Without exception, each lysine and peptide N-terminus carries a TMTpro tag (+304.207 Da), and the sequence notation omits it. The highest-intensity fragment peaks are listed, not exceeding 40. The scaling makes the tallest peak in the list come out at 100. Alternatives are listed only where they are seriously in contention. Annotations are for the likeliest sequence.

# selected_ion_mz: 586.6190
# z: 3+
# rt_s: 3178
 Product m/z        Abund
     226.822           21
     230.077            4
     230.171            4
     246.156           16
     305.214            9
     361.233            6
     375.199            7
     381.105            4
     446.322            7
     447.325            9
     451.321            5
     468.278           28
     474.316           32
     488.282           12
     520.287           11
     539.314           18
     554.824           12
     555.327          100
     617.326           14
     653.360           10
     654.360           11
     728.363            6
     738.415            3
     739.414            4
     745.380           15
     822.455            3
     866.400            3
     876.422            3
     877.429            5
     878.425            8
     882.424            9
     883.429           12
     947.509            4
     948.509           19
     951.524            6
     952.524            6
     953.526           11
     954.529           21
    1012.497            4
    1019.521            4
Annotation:
246.156	y2 +AR
375.199	y3 +E
488.282	y4 +L
617.326	y5 +E
745.380	y6 +Q
876.422	y7 +M
468.278	b1 +Y
539.314	b2 +A
653.360	b3 +N
882.424	b5 +ND
728.363	y6-NH3
305.214	whole tag
Ranking:
- YANNDMQELEAR | very strong
Monoisotopic mass: 1756.8375 Da | Mass error: -1.3 ppm | Share of listed intensity explained: 30% | Backbone bonds with an ion: 9 of 11 | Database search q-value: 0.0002

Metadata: The enzyme used for digestion was trypsin. MS/MS acquired on Orbitrap Fusion Lumos.